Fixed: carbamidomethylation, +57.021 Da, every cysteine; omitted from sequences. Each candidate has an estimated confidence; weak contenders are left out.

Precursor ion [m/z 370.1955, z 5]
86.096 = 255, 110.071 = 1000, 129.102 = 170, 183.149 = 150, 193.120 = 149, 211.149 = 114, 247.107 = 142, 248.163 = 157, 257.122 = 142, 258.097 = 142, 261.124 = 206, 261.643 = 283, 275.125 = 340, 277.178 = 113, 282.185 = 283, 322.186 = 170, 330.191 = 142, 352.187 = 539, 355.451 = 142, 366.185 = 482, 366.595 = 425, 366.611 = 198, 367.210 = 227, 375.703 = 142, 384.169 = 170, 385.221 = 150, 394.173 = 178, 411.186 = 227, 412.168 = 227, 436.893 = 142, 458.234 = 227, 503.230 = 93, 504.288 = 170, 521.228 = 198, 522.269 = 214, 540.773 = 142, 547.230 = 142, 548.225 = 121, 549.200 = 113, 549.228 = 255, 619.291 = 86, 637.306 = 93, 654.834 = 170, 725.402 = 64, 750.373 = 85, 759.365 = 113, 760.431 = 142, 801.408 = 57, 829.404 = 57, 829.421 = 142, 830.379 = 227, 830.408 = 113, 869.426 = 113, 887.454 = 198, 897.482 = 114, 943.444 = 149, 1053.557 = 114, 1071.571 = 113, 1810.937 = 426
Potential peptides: {"QYHHPLAIHLDHHTK": 0.99}
Mods: none
Precursor error: +1.3 ppm
Matched intensity: 44%
Bond coverage: 7 of 14
Protein's organism: Escherichia coli
Measured neutral mass: 1845.941 Da
Fragment assignments: 248.163 y2, 385.221 y3, 261.643 y4 2+, 637.306 y5, 375.703 y6 2+, 887.454 y7, 1071.571 y9, 129.102 y1-H2O, 367.210 y3-H2O, 619.291 y5-H2O, 1053.557 y9-H2O, 412.168 b3-NH3, 549.228 b4-NH3, 759.365 b6-NH3, 829.404 b7-H2O, 830.408 b7-NH3, 540.773 b9-NH3 2+, 654.834 b11-NH3 2+, 366.595 prec-H2O 5+, 275.125 int HH, 322.186 int AIH, 86.096 immonium L/I, 110.071 immonium H

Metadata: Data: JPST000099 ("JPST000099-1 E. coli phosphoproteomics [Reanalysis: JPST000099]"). Sample origin: Escherichia coli. Sample conditions: extract: phosphopeptide enrichment. Enzymatic digestion was performed using trypsin. Instrument: TripleTOF 5600.